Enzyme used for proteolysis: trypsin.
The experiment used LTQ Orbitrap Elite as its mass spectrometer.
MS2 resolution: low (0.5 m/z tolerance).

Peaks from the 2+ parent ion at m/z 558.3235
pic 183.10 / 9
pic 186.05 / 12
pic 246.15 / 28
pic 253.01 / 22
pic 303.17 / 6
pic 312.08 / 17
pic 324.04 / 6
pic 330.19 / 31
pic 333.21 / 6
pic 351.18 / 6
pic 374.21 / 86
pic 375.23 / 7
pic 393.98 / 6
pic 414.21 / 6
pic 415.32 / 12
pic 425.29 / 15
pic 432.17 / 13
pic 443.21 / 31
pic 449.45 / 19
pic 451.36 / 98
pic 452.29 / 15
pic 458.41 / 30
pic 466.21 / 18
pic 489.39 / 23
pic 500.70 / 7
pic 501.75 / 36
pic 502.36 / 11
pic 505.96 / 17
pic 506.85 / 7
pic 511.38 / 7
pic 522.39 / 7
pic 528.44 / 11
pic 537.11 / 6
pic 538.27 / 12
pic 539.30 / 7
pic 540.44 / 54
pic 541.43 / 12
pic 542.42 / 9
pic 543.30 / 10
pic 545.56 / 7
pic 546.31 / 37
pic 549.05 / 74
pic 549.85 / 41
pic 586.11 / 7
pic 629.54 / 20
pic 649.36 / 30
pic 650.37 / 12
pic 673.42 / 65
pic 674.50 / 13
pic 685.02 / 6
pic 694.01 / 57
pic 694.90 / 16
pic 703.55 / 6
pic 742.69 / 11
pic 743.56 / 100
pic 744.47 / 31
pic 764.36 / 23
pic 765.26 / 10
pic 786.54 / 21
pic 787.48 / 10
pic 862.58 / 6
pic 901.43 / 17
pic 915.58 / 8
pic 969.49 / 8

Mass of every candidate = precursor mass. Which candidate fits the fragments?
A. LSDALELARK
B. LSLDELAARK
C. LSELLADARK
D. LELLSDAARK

Selected: C, LSELLADARK. Matches (b and y ions) = 9 for A, 7 for B, 13 for C and 6 for D.

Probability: 0.99
Identified fragments:
183.10  b(2)-H2O
303.17  y(2)
312.08  b(3)-H2O
330.19  b(3)
374.21  y(3)
375.23  y(3) iso1
393.98  y(7)++
415.32  a(4)
425.29  b(4)-H2O
443.21  b(4)
449.45  y(8)-H2O++
458.41  y(8)++
489.39  y(4)
501.75  y(9)++
538.27  b(5)-H2O
543.30  y(5)-NH3
549.05  parent-H2O++
673.42  y(6)
674.50  y(6) iso1
786.54  y(7)
787.48  y(7) iso1
915.58  y(8)
969.49  b(9)